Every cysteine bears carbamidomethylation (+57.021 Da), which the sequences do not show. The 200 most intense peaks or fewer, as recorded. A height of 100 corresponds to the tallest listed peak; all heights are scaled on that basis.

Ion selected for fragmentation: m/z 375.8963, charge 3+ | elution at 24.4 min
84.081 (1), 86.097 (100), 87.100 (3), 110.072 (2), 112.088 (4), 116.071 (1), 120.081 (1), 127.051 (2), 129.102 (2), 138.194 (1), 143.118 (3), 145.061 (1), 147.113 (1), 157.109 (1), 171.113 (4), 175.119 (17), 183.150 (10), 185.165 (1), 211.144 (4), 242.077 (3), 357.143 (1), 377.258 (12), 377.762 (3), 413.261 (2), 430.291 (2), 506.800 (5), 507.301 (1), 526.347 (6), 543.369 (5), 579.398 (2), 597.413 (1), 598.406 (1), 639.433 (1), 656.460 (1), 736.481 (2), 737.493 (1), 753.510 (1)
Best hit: IGSDPILVRR
Est. probability: 99%
Mods: none; Elemental formula: C49H88N16O14; Theoretical neutral mass: 1124.6666 Da; Error: +0.4 ppm; Intensity explained: 85%; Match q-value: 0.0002; Measured neutral mass: 1124.667 Da
Annotation: L/I immonium = 86.097, y1 = 175.119, internal PI-CO = 183.150, y4-NH3 = 526.347, y4 = 543.369, y9 2+ = 506.800, b2 = 171.113, internal PI = 211.144, R-NH3 immonium = 112.088, a2 = 143.118, L/I immonium isotope = 87.100, y3 = 430.291, internal GS-H2O = 127.051, y6-NH3 = 736.481, internal PILVR = 579.398, y3-NH3 = 413.261, y9 2+ isotope = 507.301, y5 = 656.460, y5-NH3 = 639.433, y1-H2O = 157.109, y6 = 753.510, internal GS = 145.061, internal GSDP = 357.143

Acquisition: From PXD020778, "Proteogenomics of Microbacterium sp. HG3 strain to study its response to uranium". The sample under study is from Microbacterium sp. Conditions of this sample: strain: HG3. The sample was digested using trypsin. Spectrometer: Q Exactive HF.